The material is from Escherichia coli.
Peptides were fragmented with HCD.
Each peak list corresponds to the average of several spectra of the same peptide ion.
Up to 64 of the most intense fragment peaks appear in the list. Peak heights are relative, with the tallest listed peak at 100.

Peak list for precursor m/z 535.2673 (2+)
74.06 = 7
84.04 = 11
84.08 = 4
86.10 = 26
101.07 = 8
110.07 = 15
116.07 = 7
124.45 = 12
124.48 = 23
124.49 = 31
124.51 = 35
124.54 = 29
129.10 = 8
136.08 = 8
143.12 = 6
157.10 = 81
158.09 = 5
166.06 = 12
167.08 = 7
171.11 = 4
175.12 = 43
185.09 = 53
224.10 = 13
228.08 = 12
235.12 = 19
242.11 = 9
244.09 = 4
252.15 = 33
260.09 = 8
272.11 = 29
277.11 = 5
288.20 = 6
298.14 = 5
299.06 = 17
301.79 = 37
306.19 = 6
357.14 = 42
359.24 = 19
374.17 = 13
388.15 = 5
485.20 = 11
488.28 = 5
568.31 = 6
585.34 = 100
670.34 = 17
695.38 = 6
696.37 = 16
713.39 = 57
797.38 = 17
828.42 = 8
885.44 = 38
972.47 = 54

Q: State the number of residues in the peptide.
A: Peptide length = 10 residues.

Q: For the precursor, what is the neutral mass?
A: 1068.520 Da. Working: subtract the proton mass 1.00728 from the m/z, then multiply by 2.

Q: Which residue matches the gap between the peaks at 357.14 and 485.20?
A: The residue mass of glutamine (Q) is 128.06, which matches the gap of 128.06.

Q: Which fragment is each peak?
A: 84.04: imm(E-H2O), 86.10: imm(L/I), 101.07: imm(Q), 157.10: a2, 158.09: y1-NH3, 167.08: b2-H2O, 175.12: y1, 185.09: b2, 224.10: b3-H2O, 242.11: b3, 244.09: int(DQ), 260.09: int(SGD), 288.20: y2, 298.14: int(PEA), 357.14: b4, 359.24: y3, 388.15: int(SGDQ), 485.20: b5, 488.28: y4, 568.31: y5-NH3, 585.34: y5, 695.38: y6-H2O, 696.37: y6-NH3, 713.39: y6, 828.42: y7, 885.44: y8, 972.47: y9

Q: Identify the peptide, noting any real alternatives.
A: PSGDQPEAIR
ID confidence: 99%

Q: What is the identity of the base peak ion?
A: The peak at m/z 585.34 comes from y5, that is, the last 5 residues (PEAIR), charge 1+.

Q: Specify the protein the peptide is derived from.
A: UvrABC system protein B (uvrB, P0A8F8), residues 13 to 22.

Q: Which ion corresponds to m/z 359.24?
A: m/z 359.24: y3, the last 3 residues (AIR), charge 1+.